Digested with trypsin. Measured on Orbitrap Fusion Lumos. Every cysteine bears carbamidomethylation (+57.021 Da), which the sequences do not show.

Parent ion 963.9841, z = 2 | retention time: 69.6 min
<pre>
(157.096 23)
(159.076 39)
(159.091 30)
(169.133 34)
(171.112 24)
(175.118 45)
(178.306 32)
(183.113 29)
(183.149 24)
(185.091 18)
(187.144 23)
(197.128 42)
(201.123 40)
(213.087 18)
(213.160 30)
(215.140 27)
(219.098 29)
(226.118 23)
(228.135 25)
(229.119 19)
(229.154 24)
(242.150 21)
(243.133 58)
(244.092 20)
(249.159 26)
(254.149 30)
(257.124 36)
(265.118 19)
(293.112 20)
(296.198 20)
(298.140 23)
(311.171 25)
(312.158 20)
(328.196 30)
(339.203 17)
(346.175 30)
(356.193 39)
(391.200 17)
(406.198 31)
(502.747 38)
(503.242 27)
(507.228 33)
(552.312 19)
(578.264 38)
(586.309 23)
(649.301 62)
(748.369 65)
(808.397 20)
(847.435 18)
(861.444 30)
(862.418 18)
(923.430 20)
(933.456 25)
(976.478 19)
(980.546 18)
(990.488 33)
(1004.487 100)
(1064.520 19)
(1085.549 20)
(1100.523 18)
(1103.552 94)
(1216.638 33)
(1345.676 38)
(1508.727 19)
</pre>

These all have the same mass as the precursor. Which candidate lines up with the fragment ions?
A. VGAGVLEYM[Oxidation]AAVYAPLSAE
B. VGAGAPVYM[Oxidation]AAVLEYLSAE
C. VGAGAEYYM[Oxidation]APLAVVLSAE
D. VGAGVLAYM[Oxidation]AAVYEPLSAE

B.

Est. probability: 0.99
What each peak is:
157.10: b2
219.10: y2
226.12: internal GAP
228.14: b3
242.15: internal AAV
257.12: internal GAGA
328.20: a5
356.19: b5
406.20: internal LEY
507.23: internal PVYM[Oxidation]
552.31: b7
578.26: internal PVYM[Oxidation]A
649.30: internal PVYM[Oxidation]AA
862.42: b9
933.46: b10
1004.49: b11
1085.55: b12-H2O
1103.55: b12
1216.64: b13
1345.68: b14
1508.73: b15